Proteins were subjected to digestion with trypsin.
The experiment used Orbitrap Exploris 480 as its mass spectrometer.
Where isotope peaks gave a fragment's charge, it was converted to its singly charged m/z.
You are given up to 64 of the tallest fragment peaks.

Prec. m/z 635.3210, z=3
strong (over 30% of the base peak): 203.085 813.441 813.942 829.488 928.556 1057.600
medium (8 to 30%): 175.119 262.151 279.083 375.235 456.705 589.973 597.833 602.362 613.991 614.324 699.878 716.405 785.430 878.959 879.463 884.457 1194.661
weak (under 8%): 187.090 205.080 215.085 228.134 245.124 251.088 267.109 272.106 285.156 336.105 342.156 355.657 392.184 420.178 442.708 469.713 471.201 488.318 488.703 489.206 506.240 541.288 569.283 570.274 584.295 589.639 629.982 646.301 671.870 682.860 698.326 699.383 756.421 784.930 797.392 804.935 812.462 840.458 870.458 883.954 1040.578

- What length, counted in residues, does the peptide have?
  It has 17 residues.

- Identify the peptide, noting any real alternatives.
  M[+15.9949]MGGLGFHEVLNNLISR
Reliability: fairly high, 85%
Alternative assignments: MM[+15.9949]GGLGFHEVLNNLISR - very low, 15%

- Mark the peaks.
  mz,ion
175.12,y1
215.09,b2-CH4SO
228.13,internal-LN
245.12,y2-NH3
251.09,a2
262.15,y2
267.11,internal-HE
272.11,b3-CH4SO
279.08,b2
285.16,internal-GGLG
336.11,b3
342.16,internal-GFH
375.24,y3
471.20,internal-GFHE
488.32,y4
488.70,b9^2+
489.21,b9^2+ isotope
597.83,y10^2+
602.36,y5
613.99,precursor-CH4SO^3+
614.32,precursor-CH4SO^3+ isotope
646.30,b7-CH4SO
699.38,y6-NH3
699.88,y12^2+
716.41,y6
756.42,y13^2+
784.93,y14^2+
785.43,y14^2+ isotope
804.94,y15-NH3^2+
812.46,y7-NH3
813.44,y15^2+
813.94,y15^2+ isotope
829.49,y7
878.96,y16^2+
879.46,y16^2+ isotope
928.56,y8
1040.58,y9-NH3
1057.60,y9
1194.66,y10

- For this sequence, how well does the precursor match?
  The mass error is -1.7 ppm, as the calculated m/z is 635.3221.

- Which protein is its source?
  Serine-protein kinase ATM (ATM, Q13315), residues 2531 to 2547.

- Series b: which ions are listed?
  b2, b3 and b9.